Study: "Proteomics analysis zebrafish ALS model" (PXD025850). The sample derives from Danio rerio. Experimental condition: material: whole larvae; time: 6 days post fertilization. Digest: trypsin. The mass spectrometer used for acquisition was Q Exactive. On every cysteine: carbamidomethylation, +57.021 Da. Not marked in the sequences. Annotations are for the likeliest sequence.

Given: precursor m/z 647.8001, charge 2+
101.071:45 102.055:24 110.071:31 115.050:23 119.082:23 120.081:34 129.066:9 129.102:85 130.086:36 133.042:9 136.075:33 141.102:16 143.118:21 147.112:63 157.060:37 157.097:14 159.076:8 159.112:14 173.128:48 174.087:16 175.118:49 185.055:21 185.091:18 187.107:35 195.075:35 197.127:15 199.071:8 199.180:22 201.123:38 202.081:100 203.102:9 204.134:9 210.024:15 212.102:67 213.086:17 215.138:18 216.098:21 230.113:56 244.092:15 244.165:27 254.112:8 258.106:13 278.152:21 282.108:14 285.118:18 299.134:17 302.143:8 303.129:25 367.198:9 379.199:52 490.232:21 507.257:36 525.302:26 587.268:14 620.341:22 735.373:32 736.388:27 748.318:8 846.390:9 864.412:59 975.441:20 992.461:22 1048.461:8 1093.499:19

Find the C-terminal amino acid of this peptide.
K = lysine.

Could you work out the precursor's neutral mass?
1293.586 Da, calculated as (m/z − 1.00728) × 2.

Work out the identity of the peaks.
y(1) +K 147.112, y(2) +M 278.152, y(3) +T 379.199, y(4) +Q 507.257, y(5) +I 620.341, y(6) +D 735.373, y(7) +E 864.412, y(8) +Q 992.461, b(2) +SN 202.081, b(3) +T 303.129, y(1)-H2O 129.102, y(1)-NH3 130.086, y(4)-NH3 490.232, y(8)-NH3 975.441, b(2)-NH3 185.055, b(3)-H2O 285.118, a(2) 174.087, immonium Q 101.071, immonium E 102.055

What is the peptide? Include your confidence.
1. SNTQEDIQTMK - almost certain, 99%